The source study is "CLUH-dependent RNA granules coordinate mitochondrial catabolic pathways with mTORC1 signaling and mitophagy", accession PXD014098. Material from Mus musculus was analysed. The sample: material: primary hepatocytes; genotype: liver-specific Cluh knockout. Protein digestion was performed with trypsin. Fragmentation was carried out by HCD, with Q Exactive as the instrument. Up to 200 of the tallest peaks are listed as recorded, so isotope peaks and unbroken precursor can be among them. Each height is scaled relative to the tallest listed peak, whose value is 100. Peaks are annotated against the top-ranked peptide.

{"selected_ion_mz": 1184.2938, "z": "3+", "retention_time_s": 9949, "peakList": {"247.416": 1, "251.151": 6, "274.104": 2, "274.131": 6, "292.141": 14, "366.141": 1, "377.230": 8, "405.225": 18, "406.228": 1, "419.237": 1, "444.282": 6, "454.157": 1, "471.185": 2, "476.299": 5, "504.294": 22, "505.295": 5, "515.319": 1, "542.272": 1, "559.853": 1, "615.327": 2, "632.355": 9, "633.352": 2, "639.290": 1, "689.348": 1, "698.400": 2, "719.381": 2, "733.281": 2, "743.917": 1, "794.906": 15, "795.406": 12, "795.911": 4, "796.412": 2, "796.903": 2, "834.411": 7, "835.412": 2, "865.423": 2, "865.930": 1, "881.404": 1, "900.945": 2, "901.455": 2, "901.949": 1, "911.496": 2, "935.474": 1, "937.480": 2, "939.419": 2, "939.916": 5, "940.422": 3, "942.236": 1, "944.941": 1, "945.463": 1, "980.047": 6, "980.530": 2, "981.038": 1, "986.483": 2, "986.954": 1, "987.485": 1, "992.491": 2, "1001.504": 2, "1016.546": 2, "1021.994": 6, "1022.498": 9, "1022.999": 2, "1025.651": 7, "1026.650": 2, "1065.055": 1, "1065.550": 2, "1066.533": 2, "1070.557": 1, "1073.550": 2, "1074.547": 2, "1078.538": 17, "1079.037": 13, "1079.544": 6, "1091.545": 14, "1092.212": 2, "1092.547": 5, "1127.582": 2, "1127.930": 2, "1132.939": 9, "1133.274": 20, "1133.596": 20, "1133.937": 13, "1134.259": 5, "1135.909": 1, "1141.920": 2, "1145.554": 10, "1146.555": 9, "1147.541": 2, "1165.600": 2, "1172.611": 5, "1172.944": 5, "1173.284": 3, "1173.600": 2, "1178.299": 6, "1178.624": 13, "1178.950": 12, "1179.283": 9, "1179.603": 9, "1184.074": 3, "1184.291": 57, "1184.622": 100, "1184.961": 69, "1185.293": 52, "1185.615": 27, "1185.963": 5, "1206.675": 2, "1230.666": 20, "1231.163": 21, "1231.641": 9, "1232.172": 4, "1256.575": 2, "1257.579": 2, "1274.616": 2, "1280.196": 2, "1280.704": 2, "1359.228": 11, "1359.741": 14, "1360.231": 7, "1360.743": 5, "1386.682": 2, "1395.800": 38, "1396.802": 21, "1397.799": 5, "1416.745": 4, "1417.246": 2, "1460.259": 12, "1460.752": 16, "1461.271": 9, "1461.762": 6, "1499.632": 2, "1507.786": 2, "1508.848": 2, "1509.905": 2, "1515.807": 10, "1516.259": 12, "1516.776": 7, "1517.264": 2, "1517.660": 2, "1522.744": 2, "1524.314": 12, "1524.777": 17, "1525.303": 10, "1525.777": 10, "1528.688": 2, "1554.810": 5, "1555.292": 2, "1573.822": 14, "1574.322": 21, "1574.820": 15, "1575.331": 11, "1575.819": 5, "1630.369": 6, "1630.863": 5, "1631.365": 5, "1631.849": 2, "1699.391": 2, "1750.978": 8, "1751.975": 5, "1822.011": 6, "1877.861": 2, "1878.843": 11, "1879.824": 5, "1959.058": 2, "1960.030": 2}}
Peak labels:
1184.622,prec+++ isotope
1184.961,prec+++ 2nd isotope
1184.291,prec+++
1185.293,prec+++ 3rd isotope
1395.800,y_13
504.294,b_5
1396.802,y_13 isotope
1574.322,y_30++ isotope
1231.163,y_23++ isotope
1133.274,y_32+++ isotope
1230.666,y_23++
405.225,b_4
1078.538,b_21++
1460.752,y_28++ isotope
1574.820,y_30++ 2nd isotope
292.141,b_3
1573.822,y_30++
1091.545,b_11
1359.741,y_26++ isotope
1079.037,b_21++ isotope
1178.624,prec-H2O+++ isotope
1460.259,y_28++
1178.950,prec-H2O+++ 2nd isotope
1575.331,y_30++ 3rd isotope
1359.228,y_26++
1022.498,b_20++ isotope
632.355,b_6
1132.939,y_32+++
1179.283,prec-H2O+++ 3rd isotope
1750.978,y_17
377.230,a_4
834.411,b_8
1360.231,y_26++ 2nd isotope
1025.651,y_9
274.131,b_3-H2O
444.282,y_4
980.047,y_19++
1021.994,b_20++
1079.544,b_21++ 2nd isotope
1630.369,y_31++
1822.011,y_18
251.151,internal HL
1178.299,prec-H2O+++
1751.975,y_17 isotope
1360.743,y_26++ 3rd isotope
1631.365,y_31++ 2nd isotope
1630.863,y_31++ isotope
505.295,b_5 isotope
1092.547,b_11 isotope
1397.799,y_13 2nd isotope
476.299,a_5
1416.745,y_27++
1280.704,y_24++ isotope
1073.550,b_11-H2O
1280.196,y_24++
901.455,b_17++ isotope
1022.999,b_20++ 2nd isotope
698.400,y_13++
986.483,b_19++
1026.650,y_9 isotope
835.412,b_8 isotope
900.945,b_17++
1074.547,b_11-H2O isotope
615.327,b_6-NH3
1417.246,y_27++ isotope
796.903,b_15++
274.104,internal DGT
719.381,b_7
992.491,b_10
865.423,b_16++
1959.058,y_19
865.930,b_16++ isotope
406.228,b_4 isotope
901.949,b_17++ 2nd isotope
515.319,y_5
Top hit: GPHLVQSDGTVPFWAHAGNAIPSADQIRIAPSLK (90%)
Mods: none | Formula: C160H248N46O46 | Monoisotopic mass: 3549.8481 Da | Bond coverage: 18 of 33 | Protein match: Protein ERGIC-53 (Lman1, Q9D0F3) | Location: 62-95 | Precursor neutral mass: 3549.860 Da